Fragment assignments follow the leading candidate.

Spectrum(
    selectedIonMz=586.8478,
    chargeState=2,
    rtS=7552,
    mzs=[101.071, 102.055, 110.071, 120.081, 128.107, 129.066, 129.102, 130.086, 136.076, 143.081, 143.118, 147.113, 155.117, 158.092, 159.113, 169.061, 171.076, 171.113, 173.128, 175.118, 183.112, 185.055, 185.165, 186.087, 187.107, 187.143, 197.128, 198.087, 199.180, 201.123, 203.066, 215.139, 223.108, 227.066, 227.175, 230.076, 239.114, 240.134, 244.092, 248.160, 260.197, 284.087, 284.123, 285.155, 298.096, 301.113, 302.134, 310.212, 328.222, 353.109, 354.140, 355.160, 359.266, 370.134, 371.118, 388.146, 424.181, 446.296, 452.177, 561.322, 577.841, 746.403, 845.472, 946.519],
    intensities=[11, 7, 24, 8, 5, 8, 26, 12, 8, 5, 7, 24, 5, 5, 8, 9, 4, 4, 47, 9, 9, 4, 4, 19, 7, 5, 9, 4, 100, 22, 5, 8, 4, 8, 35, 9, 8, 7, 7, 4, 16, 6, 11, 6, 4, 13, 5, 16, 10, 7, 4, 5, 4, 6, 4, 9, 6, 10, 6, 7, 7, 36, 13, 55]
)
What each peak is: 199.180 [a2], 946.519 [y9], 173.128 [TV-CO internal], 746.403 [y7], 227.175 [b2], 129.102 [y1-H2O], 147.113 [y1], 201.123 [TV internal], 186.087 [GQ internal], 310.212 [b3-H2O], 260.197 [y2], 845.472 [y8], 301.113 [GQD internal], 130.086 [y1-NH3], 284.123 [DSV-H2O internal], 101.071 [Q immonium], 446.296 [y4], 328.222 [b3], 388.146 [GQDS internal], 183.112 [TV-H2O internal], 197.128 [IT-H2O internal], 159.113 [SV-CO internal], 215.139 [IT internal], 577.841 [prec-H2O 2+], 561.322 [y5], 187.107 [SV internal], 244.092 [QD internal], 285.155 [VGQ internal], 158.092 [GQ-CO internal], 302.134 [DSV internal], 187.143 [IT-CO internal], 203.066 [DS internal], 359.266 [y3], 185.055 [DS-H2O internal]
Peptide call: IITVGQDSVLK [very strong]
Modified residues: none
Formula: C52H93N13O17
Theoretical neutral mass: 1171.6812 Da
Explained intensity: 75%
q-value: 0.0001
Protein match: Actin-interacting protein 1 (Bm13695, A0A0K0IYL8)
Protein positions: 598-608
Taxon: Brugia malayi

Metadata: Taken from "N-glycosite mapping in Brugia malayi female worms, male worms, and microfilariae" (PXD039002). Species sampled: Brugia malayi. The study maps N-linked glycosylation sites across the proteome of the filarial parasite Brugia malayi at three host stages: adult female worms, adult male worms and microfilariae. Tryptic peptides were deglycosylated with PNGase F in 18O water, either without enrichment (total) or after Fbs1-GYR enrichment of N-glycopeptides. Each stage sample was a pooled lysate analysed in technical triplicate. The proteins were cleaved with trypsin. For these measurements the instrument was Q Exactive.